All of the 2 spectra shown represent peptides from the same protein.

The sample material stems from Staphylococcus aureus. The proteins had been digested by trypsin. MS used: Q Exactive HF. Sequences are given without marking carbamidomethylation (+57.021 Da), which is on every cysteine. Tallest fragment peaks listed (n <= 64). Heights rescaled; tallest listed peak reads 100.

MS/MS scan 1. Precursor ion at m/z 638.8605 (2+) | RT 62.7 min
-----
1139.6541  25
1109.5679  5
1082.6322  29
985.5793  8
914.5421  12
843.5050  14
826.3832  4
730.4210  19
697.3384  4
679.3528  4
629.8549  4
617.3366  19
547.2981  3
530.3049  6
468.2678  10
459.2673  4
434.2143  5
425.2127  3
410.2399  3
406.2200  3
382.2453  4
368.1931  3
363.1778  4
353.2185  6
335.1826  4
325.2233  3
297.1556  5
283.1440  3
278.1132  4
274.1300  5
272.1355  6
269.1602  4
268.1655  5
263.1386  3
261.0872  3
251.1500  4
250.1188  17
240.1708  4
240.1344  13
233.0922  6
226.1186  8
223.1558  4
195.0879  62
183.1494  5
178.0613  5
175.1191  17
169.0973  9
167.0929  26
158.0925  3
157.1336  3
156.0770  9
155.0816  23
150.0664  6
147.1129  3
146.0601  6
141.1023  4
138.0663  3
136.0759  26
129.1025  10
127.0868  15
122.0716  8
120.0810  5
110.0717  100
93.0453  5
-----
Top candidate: HGPAALLSAGLNR
How sure: high, 99%
Peaks accounted for: {"110.07": "imm(H)", "127.09": "int GP-CO", "141.10": "int PA-CO", "155.08": "int GP", "158.09": "y(1)-NH3", "167.09": "a(2)", "169.10": "int PA", "175.12": "y(1)", "195.09": "b(2)", "226.12": "int GPA", "240.13": "int PAA", "272.14": "y(2)-NH3", "274.13": "b(3)-H2O", "297.16": "int GPAA", "335.18": "a(4)", "353.22": "int PAAL", "363.18": "b(4)", "406.22": "a(5)", "434.21": "b(5)", "459.27": "y(4)", "530.30": "y(5)", "547.30": "b(6)", "617.34": "y(6)", "629.85": "precursor-H2O^2+", "730.42": "y(7)", "843.51": "y(8)", "914.54": "y(9)", "985.58": "y(10)", "1082.63": "y(11)", "1139.65": "y(12)"}

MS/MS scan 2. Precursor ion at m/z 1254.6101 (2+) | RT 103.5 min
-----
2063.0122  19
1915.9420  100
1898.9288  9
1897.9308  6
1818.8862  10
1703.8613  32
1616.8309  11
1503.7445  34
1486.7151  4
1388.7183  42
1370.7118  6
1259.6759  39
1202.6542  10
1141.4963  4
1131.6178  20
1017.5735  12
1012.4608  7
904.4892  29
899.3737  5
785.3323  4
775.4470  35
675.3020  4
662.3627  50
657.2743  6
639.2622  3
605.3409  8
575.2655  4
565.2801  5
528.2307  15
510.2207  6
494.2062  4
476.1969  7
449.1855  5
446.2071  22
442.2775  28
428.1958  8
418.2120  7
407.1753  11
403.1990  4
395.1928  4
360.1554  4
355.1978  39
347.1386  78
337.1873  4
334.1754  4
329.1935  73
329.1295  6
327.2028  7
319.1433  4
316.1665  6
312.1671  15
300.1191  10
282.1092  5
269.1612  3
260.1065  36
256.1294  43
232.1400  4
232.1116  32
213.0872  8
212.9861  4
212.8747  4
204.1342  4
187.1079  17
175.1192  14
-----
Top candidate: SVCVFPDSLDEGANIEIGYLPGR
How sure: high, 99%
Peaks accounted for: {"175.12": "y(1)", "187.11": "b(2)", "213.09": "int PD", "232.11": "int VC-CO", "232.14": "y(2)", "260.11": "int VC", "282.11": "int PDS-H2O", "300.12": "int PDS", "312.17": "y(3)-NH3", "319.14": "a(3)", "329.13": "b(3)-H2O", "329.19": "y(3)", "334.18": "int IGY", "347.14": "b(3)", "360.16": "int FPD", "407.18": "int CVF", "418.21": "a(4)", "428.20": "b(4)-H2O", "442.28": "y(4)", "446.21": "b(4)", "528.23": "int PDSLD", "575.27": "b(5)-H2O", "605.34": "y(5)", "657.27": "int PDSLDE", "662.36": "y(6)", "775.45": "y(7)", "904.49": "y(8)", "1017.57": "y(9)", "1131.62": "y(10)", "1202.65": "y(11)", "1259.68": "y(12)", "1370.71": "y(13)-H2O", "1388.72": "y(13)", "1486.72": "y(14)-NH3", "1503.74": "y(14)", "1616.83": "y(15)", "1703.86": "y(16)", "1818.89": "y(17)", "1897.93": "y(18)-H2O", "1898.93": "y(18)-NH3", "1915.94": "y(18)", "2063.01": "y(19)"}

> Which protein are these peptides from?
Protein/nucleic acid deglycase HchA (hchA, P64312).

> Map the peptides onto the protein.
HGPAALLSAGLNR (191-203), SVCVFPDSLDEGANIEIGYLPGR (212-234).

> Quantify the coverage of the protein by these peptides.
Coverage 12% (36/292 residues).